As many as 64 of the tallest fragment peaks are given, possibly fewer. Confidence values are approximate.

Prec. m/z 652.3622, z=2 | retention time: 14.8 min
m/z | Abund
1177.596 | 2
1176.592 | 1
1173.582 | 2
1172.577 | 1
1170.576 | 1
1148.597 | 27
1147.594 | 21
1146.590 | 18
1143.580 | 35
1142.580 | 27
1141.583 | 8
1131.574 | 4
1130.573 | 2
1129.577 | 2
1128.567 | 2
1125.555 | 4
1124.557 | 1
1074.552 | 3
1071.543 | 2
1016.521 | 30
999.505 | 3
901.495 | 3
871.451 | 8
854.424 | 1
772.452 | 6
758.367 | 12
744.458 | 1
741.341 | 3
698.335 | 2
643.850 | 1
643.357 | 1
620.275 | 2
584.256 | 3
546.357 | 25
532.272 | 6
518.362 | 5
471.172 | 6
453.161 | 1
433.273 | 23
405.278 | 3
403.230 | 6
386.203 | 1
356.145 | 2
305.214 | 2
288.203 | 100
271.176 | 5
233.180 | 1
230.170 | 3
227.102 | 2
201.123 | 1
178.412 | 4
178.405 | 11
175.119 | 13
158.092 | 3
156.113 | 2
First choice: [TMTpro]-QLPEEDLR
Est. probability: 99%
Mods: a TMTpro tag on the N-terminus; Theoretical neutral mass: 1302.7104 Da; Mass error: -0.4 ppm; Intensity explained: 58%; Cleavages seen: 6 of 7; Stretches of unproven order: P3-E4
Ions assigned:
y1-NH3 158.092
y1 175.119
internal PE 227.102
y2-NH3 271.176
y2 288.203
intact tag 305.214
internal PEE 356.145
y3-NH3 386.203
y3 403.230
a1 405.278
b1 433.273
internal PEED 471.172
a2 518.362
y4 532.272
b2 546.357
internal PEEDL 584.256
p-H2O 2+ 643.357
p-NH3 2+ 643.850
y6-NH3 741.341
a4 744.458
y6 758.367
b4 772.452
y7-NH3 854.424
y7 871.451
b5 901.495
b6 1016.521

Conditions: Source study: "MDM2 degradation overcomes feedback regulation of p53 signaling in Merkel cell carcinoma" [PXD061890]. This one is from Homo sapiens. Enzyme: trypsin. Instrument used: Orbitrap Fusion Lumos. Fragmentation used: HCD.